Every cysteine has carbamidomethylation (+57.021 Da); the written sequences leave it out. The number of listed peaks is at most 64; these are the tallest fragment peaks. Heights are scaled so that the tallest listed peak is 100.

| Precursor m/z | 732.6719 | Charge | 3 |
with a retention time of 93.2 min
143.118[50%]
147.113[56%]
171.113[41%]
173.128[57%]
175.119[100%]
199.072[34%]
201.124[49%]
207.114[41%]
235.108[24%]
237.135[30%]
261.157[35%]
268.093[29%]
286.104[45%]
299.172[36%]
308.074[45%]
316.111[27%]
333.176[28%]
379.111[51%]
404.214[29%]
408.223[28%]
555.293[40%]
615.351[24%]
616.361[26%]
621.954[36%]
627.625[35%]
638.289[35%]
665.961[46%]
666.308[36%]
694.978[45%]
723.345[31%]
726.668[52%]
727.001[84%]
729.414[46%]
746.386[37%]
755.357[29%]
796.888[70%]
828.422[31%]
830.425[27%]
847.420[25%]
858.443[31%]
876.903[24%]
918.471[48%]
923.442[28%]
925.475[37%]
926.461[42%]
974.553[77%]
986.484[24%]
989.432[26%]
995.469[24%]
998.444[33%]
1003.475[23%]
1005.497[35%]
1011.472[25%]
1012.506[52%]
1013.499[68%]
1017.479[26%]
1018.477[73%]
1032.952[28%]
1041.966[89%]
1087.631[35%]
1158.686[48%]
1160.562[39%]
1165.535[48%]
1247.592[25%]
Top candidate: no reliable match
Observed mass: 2194.994 Da

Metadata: The biological material was derived from Rattus norvegicus. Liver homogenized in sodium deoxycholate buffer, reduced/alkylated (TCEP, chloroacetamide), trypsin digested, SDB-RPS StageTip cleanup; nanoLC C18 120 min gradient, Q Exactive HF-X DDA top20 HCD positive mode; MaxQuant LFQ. Conditions of this sample: strain: Sprague-Dawley; material: liver; treatment: none (standard diet alone); dose: 0 mg/kg body weight; medium: standard diet; time: 12 weeks. Cleavage enzyme: trypsin. Fragmented using HCD.